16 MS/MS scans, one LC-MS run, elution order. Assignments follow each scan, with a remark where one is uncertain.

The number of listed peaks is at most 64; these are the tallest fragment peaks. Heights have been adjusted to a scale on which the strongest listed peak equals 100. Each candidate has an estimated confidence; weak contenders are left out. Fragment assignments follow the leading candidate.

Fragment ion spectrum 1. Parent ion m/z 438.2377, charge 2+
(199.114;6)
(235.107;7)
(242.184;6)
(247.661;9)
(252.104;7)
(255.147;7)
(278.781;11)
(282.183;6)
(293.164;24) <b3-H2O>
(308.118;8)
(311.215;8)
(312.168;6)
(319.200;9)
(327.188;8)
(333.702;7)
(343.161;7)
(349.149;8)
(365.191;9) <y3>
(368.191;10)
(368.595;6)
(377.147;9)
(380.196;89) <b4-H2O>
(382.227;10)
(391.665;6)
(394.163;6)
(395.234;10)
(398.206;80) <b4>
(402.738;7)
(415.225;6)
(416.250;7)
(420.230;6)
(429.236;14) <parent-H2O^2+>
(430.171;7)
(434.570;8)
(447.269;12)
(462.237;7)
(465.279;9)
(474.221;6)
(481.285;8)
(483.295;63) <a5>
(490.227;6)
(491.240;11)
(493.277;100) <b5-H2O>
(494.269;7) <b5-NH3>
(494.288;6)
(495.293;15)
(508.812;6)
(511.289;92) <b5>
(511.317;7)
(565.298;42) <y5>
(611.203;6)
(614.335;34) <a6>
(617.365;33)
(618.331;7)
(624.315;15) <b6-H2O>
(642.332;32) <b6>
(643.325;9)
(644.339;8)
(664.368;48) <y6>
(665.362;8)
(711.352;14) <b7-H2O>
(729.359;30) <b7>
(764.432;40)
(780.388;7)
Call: QT[Dehydrated]VSLMSK (strong)
Explained intensity: 62%
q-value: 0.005

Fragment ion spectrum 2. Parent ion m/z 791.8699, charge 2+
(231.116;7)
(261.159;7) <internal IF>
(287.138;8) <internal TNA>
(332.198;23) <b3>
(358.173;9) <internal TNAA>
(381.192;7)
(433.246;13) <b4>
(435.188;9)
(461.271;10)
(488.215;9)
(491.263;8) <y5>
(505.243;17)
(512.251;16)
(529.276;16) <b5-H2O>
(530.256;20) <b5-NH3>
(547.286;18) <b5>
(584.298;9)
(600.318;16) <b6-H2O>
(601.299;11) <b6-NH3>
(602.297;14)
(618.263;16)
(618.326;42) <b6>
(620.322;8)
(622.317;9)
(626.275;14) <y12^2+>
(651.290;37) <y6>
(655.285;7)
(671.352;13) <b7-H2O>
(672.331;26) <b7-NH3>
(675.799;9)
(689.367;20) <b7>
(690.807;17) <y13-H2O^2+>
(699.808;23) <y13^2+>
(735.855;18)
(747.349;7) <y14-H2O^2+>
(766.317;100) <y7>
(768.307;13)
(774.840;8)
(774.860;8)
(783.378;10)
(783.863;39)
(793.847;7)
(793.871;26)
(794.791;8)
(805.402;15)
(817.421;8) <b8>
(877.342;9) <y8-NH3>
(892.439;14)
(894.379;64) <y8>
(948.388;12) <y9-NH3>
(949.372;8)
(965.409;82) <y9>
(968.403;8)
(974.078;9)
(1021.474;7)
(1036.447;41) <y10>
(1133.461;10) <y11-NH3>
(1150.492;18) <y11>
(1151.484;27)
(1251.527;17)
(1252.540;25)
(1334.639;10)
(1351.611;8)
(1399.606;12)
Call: AIFTNAAQN[Deamidated]C[Carbamidomethyl]TAGSR (very strong)
Explained intensity: 61%
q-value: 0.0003

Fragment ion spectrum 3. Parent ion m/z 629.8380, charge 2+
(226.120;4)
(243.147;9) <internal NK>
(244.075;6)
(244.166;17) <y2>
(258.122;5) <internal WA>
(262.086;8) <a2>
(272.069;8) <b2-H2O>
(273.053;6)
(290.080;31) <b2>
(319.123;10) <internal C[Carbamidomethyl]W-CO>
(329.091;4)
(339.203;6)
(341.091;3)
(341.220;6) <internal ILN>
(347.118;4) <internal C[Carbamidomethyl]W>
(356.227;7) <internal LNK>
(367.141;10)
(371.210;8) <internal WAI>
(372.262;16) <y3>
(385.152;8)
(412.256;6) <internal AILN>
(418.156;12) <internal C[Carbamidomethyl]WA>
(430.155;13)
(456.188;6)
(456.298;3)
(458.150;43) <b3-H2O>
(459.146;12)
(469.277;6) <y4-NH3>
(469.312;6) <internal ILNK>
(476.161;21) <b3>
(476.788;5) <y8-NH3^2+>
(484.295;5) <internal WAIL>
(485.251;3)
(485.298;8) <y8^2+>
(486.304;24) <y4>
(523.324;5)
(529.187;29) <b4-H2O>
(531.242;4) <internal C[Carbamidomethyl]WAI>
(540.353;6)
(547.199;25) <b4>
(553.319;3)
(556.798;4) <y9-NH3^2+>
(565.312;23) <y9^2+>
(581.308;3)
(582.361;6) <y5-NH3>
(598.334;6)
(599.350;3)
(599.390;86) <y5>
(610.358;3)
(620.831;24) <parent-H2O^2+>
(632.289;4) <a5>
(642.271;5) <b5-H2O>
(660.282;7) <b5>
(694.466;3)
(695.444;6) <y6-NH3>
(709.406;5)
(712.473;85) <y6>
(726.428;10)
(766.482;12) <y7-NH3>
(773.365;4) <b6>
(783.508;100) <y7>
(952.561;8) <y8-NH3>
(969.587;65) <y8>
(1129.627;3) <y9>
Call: EC[Carbamidomethyl]WAILNKPK (very strong)
Explained intensity: 85%
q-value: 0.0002

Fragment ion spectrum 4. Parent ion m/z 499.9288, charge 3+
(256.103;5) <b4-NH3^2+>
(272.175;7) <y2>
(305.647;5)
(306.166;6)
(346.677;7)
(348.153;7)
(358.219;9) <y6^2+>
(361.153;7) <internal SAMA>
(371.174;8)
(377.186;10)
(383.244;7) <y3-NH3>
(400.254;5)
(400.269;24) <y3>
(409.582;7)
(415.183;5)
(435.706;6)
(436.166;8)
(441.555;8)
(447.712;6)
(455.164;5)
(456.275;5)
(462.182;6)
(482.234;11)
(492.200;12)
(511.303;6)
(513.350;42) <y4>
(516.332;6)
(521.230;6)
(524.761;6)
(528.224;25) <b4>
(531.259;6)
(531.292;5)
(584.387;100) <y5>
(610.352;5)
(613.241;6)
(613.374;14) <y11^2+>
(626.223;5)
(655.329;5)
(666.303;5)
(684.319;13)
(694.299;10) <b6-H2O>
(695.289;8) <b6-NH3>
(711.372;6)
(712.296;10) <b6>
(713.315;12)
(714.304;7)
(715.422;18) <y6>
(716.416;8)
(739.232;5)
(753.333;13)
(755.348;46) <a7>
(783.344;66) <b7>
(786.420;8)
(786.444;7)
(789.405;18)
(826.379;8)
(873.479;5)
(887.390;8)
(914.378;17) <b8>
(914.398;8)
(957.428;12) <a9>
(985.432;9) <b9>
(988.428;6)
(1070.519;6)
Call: C[Pyro-carbamidomethyl]EVRPSAMAIKPR (moderate)

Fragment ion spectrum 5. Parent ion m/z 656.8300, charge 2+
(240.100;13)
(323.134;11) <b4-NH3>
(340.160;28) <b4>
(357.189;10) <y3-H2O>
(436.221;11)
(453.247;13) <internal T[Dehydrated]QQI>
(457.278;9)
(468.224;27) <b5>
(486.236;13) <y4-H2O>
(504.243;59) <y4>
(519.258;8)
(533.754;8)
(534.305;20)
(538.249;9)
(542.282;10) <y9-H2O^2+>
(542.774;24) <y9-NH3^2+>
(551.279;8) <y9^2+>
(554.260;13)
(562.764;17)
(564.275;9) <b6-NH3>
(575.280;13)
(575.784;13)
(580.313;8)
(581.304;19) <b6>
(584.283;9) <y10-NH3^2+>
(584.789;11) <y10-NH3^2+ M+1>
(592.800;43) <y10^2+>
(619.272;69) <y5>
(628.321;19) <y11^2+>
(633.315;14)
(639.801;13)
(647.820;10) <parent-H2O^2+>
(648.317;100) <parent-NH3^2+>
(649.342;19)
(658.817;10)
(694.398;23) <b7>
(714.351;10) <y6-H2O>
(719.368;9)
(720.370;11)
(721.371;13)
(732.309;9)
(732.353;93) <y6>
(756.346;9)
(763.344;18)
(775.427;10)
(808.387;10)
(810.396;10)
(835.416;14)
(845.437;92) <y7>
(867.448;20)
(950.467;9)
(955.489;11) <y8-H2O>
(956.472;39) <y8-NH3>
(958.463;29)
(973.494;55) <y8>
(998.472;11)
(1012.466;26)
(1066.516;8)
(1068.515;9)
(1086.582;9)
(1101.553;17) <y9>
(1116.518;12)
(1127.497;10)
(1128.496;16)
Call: GAT[Dehydrated]QQILDEAER (strong)
Explained intensity: 64%
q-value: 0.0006

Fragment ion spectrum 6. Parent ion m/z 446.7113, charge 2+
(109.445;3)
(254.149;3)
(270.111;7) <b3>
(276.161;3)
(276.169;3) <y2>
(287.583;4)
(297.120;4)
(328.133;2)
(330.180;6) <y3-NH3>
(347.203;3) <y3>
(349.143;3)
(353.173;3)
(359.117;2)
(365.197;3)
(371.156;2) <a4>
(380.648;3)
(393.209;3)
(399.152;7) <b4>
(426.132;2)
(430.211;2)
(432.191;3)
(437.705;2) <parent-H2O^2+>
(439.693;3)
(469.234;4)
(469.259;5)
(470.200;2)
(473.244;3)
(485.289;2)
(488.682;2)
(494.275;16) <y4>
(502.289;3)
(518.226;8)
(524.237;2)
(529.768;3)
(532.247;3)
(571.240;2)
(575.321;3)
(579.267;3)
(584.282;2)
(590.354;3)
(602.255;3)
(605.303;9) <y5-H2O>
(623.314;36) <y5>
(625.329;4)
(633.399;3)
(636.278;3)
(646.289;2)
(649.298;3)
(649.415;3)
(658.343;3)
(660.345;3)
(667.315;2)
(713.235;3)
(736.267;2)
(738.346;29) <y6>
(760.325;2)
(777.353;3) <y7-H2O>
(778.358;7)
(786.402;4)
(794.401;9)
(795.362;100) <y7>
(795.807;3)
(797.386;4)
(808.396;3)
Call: PGDEFATR (very strong)
Explained intensity: 57%
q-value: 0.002

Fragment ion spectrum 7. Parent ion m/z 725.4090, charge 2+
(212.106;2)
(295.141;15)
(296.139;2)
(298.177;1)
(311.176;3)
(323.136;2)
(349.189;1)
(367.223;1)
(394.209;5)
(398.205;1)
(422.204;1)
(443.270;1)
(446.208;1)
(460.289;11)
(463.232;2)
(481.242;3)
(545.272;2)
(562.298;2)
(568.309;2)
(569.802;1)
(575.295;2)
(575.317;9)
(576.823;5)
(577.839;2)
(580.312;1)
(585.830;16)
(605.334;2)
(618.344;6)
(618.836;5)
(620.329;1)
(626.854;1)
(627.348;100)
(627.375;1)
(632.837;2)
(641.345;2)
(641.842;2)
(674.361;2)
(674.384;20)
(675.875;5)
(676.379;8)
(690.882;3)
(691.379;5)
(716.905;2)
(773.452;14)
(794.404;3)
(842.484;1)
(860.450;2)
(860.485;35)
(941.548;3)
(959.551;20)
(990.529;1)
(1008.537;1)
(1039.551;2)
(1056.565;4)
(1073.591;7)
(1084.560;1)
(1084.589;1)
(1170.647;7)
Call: no peptide assigned

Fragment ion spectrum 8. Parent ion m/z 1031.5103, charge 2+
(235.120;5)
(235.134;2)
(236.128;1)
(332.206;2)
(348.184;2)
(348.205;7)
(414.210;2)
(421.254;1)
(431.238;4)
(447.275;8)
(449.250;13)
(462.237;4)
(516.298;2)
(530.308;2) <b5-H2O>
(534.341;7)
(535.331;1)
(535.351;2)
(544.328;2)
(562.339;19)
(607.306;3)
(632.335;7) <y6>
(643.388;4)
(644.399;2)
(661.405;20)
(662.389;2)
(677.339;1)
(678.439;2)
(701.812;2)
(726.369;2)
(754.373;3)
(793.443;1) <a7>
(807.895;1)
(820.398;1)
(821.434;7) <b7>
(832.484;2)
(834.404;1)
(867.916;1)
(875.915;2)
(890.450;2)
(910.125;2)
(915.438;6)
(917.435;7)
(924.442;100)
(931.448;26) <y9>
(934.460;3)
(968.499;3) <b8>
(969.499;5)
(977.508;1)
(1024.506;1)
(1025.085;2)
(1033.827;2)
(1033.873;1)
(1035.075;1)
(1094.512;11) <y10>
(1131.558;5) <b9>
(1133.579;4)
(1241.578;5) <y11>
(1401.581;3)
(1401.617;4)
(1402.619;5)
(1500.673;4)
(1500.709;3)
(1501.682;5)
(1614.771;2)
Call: TVPHIVC[Propionamide]FYPSDAVSAER (weak)

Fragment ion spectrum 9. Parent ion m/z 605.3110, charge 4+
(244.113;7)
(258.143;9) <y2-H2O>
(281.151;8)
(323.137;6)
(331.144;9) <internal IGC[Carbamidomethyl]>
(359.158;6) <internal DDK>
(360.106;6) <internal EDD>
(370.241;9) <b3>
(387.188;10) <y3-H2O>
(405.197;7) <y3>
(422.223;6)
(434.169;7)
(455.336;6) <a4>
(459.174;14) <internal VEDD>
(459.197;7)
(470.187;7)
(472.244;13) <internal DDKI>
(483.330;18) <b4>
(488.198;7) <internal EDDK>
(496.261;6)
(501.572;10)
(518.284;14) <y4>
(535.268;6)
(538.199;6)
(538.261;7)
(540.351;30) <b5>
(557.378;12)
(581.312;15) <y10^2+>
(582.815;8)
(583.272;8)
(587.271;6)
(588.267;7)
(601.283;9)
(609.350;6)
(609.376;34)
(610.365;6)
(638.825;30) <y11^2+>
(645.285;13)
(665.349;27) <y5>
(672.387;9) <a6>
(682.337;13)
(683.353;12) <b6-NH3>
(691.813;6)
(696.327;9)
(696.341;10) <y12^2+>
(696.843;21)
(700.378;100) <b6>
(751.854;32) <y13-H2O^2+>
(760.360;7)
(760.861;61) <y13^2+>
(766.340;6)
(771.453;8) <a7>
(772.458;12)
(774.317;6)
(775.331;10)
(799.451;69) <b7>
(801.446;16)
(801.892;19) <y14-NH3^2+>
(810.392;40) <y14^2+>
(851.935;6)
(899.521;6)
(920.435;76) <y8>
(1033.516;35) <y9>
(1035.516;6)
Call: KLQIGC[Carbamidomethyl]VVEDDKIGT[Dehydrated]DFLEEK (weak); alternatively KLQIGC[Carbamidomethyl]VVEDDKIGTD[Dehydrated]FLEEK (very weak)
The site of the modification is ambiguous.

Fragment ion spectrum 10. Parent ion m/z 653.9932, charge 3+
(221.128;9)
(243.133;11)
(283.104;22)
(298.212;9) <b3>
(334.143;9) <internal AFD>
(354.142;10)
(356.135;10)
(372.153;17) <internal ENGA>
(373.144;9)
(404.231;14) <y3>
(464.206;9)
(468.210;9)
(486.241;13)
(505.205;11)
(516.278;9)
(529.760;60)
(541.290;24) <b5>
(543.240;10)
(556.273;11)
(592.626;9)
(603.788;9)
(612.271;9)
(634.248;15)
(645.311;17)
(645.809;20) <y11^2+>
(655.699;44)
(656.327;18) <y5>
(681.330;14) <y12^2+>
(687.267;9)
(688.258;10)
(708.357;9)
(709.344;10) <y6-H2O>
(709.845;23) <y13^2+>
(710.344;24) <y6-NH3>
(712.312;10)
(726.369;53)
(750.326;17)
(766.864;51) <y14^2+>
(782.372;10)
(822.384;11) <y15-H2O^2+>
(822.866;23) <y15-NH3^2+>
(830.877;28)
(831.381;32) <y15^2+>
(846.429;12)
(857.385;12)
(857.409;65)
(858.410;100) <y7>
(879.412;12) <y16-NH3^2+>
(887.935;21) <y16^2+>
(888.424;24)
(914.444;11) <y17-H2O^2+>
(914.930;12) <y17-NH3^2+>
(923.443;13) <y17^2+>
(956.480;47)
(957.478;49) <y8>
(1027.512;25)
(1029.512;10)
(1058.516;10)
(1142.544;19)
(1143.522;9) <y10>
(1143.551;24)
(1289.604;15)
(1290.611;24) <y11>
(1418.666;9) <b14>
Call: IAIENGAFDAVMADHWAK isolated at M+1 (very strong)
Explained intensity: 44%
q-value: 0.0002

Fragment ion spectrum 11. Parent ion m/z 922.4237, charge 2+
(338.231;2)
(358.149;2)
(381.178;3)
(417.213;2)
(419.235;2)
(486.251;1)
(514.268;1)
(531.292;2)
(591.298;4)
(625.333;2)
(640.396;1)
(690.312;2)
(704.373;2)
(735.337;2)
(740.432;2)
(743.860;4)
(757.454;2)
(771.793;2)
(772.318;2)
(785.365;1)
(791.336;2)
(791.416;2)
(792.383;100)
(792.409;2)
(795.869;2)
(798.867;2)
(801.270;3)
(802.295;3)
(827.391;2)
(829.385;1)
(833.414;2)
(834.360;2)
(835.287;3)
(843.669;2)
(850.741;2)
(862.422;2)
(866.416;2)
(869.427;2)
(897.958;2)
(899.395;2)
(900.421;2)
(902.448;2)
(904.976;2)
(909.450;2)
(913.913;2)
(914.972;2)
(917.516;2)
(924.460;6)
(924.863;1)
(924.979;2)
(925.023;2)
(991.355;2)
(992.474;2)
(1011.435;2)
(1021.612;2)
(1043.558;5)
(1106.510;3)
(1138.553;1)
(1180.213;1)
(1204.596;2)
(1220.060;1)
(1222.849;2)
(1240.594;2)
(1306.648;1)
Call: no reliable match

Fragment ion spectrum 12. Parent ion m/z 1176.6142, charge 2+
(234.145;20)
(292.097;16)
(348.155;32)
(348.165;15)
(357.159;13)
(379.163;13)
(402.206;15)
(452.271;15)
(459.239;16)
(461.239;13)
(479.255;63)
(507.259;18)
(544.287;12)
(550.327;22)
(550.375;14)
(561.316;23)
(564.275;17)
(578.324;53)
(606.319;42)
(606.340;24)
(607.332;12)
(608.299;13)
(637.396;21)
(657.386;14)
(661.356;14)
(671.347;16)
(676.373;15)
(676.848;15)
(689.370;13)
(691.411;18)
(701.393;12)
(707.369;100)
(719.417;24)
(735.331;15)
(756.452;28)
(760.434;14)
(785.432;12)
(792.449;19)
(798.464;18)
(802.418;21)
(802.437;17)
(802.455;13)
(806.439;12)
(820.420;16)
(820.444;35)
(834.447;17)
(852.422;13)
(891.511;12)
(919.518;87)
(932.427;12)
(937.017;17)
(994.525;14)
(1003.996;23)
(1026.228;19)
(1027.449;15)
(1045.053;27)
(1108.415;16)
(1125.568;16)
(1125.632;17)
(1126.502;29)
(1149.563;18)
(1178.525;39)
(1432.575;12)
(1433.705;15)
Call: none found

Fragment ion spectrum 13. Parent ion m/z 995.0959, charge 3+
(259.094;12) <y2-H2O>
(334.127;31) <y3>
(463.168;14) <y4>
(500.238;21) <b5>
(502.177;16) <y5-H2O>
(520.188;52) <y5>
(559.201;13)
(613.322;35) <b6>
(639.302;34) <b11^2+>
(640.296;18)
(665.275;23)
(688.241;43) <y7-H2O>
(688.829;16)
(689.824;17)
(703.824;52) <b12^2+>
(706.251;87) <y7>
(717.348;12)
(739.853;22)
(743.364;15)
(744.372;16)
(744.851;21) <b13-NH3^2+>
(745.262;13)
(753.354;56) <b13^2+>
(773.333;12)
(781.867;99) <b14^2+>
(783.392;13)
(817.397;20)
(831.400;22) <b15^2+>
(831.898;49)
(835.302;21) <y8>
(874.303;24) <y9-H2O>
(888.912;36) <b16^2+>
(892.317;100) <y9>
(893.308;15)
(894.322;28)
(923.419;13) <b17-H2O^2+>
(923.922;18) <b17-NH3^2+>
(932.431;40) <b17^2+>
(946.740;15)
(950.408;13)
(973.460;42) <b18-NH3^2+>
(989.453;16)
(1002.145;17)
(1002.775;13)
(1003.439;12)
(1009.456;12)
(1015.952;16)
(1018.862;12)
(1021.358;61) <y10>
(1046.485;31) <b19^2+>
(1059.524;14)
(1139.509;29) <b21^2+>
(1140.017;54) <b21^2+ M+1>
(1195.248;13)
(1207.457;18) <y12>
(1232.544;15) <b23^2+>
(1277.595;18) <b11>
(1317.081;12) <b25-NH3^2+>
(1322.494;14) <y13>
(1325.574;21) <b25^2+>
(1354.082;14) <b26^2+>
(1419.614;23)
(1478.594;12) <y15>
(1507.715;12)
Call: EDLAALEKDYEEVGVDSVEGEGEGEGEE (very strong)
Explained intensity: 71%
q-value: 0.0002

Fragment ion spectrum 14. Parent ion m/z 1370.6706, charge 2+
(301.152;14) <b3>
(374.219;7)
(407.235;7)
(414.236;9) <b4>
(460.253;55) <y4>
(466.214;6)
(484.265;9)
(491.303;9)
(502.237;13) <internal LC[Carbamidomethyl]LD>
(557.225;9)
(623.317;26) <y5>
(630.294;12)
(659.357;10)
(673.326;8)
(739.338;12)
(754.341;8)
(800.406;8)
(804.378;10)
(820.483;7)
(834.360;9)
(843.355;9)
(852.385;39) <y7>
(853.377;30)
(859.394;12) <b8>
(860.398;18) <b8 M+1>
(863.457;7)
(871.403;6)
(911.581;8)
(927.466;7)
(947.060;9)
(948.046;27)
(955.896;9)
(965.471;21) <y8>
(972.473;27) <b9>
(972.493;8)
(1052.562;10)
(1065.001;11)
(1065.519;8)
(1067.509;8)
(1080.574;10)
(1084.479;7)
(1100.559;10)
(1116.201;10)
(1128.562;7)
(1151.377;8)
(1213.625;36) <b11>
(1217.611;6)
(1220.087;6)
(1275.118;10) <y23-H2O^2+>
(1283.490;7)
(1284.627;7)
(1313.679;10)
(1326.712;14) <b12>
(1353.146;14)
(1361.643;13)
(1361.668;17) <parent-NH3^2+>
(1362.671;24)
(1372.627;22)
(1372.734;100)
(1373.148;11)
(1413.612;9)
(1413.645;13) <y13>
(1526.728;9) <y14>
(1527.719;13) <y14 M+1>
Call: ATQLC[Carbamidomethyl]LDGIQILGGNGYINDYPTSR isolated at M+1 (moderate); alternatively ATQLC[Carbamidomethyl]LDGIQILGGN[Deamidated]GYINDYPTSR (very weak)
Either deamidation, or the instrument picked a heavier isotope.

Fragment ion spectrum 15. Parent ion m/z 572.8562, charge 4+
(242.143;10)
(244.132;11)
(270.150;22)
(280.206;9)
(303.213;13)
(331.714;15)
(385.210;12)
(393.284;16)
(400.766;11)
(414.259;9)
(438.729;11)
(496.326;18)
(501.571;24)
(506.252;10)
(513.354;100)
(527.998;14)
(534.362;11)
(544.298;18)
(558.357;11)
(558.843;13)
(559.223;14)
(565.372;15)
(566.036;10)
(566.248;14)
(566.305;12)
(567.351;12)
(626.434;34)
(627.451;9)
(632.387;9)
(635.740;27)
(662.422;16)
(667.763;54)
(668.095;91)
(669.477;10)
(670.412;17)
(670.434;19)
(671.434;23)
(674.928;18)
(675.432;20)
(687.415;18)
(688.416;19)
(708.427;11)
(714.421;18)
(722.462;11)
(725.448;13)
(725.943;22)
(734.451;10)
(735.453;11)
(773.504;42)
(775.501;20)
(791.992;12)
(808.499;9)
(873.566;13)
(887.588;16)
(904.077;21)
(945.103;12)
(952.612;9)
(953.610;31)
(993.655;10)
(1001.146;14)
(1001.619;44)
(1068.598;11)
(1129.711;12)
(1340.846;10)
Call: no confident match

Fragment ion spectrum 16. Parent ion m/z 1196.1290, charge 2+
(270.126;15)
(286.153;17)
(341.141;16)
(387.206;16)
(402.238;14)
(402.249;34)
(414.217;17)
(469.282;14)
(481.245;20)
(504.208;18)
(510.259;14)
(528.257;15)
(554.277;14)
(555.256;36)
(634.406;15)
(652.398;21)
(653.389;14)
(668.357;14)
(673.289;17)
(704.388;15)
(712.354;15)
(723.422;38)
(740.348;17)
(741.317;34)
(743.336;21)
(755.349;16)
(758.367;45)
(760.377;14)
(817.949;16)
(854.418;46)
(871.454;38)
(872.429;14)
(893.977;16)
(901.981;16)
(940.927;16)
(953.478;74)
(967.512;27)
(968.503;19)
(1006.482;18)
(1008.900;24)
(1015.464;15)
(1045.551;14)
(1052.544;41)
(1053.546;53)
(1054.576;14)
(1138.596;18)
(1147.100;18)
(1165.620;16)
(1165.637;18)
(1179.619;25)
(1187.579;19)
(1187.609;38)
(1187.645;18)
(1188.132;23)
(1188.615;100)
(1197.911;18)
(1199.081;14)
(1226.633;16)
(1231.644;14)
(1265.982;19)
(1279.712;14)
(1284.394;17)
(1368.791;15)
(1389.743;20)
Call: not identified

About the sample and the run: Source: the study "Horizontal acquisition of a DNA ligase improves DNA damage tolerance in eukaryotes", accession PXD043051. The sample originates from Adineta vaga. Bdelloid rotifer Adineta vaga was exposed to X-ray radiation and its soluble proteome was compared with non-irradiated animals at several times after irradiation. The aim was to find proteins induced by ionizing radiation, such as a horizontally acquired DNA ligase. Sample conditions: material: whole animal soluble protein extract. The peptides come from proteins digested with trypsin. The mass spectrometer used for acquisition was timsTOF Pro.